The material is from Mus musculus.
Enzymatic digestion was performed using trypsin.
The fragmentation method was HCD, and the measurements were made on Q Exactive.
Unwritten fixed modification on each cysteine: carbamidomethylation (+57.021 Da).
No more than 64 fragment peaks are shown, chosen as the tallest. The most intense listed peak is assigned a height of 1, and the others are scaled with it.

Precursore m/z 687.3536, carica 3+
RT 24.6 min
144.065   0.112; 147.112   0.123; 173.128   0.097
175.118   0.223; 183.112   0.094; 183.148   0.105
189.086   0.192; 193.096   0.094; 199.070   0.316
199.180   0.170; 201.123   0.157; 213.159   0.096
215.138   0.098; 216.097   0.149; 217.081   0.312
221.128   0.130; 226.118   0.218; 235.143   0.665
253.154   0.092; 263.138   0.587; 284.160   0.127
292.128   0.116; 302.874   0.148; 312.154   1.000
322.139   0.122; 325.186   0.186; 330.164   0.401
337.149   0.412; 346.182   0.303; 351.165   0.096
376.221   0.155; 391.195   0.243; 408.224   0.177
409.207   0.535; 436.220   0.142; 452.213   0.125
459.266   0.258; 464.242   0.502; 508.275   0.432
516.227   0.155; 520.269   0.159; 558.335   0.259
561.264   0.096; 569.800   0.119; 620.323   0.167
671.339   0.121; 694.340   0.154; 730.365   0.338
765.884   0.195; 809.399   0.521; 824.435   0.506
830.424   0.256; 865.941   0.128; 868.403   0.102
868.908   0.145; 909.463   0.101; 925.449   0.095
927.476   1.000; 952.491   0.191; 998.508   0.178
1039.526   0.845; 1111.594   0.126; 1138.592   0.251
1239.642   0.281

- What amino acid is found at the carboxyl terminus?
  R, arginine.

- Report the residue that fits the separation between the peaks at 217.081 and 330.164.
  The step is 113.083; leucine or isoleucine (L/I) has residue mass 113.084 and matches it.

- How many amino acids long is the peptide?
  Length: 20 residues.

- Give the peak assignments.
  173.128: int. IS-CO, 175.118: y1, 183.112: int. IS-H2O, 189.086: a2, 199.070: b2-H2O, 201.123: int. IS, 213.159: int. VL, 215.138: int. TL, 216.097: int. SQ, 217.081: b2, 292.128: int. AGY, 312.154: b3-H2O, 322.139: int. GYT, 330.164: b3, 346.182: y4, 459.266: y5, 520.269: y10^2, 558.335: y6, 569.800: y11^2, 620.323: y12^2, 730.365: y14^2, 765.884: y15^2, 809.399: y16^2, 824.435: y8, 865.941: y17^2, 952.491: y9, 1039.526: y10, 1138.592: y11, 1239.642: y12

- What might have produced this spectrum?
  DTLISAGYTVSQHEVLGGGR
Certainty: firm, 99%

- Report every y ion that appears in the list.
  y1, y4, y5, y6, y8, y9, y10, y11, y12, y14, y15, y16 and y17.